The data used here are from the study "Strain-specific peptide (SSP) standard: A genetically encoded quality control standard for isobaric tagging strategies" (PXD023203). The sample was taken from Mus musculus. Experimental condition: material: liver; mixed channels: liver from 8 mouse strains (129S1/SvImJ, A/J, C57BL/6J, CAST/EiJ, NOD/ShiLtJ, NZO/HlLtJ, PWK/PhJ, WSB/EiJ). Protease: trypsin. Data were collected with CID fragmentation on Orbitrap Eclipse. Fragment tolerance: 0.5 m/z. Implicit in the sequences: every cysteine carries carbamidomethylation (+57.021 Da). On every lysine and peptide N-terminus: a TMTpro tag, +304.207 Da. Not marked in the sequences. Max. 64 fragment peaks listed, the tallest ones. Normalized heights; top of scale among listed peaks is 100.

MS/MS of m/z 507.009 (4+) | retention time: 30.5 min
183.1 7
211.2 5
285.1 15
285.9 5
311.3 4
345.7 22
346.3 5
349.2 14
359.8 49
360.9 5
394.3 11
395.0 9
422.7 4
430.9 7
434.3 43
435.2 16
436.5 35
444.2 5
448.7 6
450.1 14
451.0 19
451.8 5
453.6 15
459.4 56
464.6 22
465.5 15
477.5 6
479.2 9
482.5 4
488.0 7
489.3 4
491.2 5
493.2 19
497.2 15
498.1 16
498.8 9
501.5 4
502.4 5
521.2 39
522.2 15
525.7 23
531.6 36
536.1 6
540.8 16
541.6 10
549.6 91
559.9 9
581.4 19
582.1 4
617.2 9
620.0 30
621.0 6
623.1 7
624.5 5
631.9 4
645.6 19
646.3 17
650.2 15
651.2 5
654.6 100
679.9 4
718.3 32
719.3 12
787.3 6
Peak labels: y3 349.2, b3^2 359.8, y7^2 394.3, b1 434.3, b1 iso1 435.2, y12^3 436.5, b9^3 459.4, y5 521.2, y5 iso1 522.2, y14^3 531.6, y10^2 549.6, b2 581.4, b8^2 620.0, y6 650.2, y6 iso1 651.2, y12^2 654.6, b3 718.3, b3 iso1 719.3, y7 787.3
Leading candidate: EFHPLPVNHEGDSSR
ID confidence: 99%
Formula: C82[13C]7H134N24[15N]2O28
Monoisotopic mass: 2024.0036 Da
Matched intensity: 59%
Backbone bonds with an ion: 8 of 14
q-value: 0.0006
Source protein: FGGY carbohydrate kinase domain-containing protein (Fggy, A2AJL3)
Precursor neutral mass: 2024.007 Da